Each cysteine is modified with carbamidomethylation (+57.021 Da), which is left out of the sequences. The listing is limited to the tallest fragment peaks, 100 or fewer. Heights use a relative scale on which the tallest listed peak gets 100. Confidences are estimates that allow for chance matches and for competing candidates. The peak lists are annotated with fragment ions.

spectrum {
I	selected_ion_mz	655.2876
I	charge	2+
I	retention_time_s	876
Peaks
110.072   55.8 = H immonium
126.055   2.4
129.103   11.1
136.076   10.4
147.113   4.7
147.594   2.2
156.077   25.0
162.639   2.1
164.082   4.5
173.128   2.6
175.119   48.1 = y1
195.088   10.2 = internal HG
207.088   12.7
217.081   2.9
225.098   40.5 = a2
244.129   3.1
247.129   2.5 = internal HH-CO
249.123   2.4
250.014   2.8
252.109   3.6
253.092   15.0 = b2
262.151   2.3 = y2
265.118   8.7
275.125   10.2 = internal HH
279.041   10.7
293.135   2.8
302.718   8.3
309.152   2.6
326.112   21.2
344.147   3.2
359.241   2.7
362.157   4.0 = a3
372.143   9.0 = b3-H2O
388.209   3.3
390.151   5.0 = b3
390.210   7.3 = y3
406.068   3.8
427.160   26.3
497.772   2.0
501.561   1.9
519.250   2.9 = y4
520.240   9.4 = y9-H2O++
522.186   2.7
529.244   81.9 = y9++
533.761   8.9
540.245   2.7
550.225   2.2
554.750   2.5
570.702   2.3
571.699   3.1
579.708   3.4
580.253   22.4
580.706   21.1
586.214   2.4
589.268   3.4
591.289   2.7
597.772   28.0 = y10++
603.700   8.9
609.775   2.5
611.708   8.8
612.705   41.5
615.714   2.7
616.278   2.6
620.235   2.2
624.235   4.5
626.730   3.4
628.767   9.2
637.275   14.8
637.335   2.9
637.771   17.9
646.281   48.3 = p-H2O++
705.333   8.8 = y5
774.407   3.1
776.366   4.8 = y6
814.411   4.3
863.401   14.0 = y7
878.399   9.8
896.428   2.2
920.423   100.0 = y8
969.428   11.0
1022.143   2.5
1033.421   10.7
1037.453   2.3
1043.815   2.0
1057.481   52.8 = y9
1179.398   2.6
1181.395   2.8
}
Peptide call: N[+0.9840]HHGSAWEQSR - secure
Modifications: deamidation on N1
Chemical formula: C54H76N20O19
Calculated mass: 1308.5596 Da
Error: +0.8 ppm
Explained intensity: 56%
Cleavages seen: 10 of 10
From protein: Filaggrin (FLG, P20930)
Precursor neutral mass: 1308.561 Da

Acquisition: The biological source of the sample is Homo sapiens. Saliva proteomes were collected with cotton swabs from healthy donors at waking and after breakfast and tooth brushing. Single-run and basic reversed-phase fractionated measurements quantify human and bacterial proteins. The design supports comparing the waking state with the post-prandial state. Protease: trypsin. The method of fragmentation was HCD.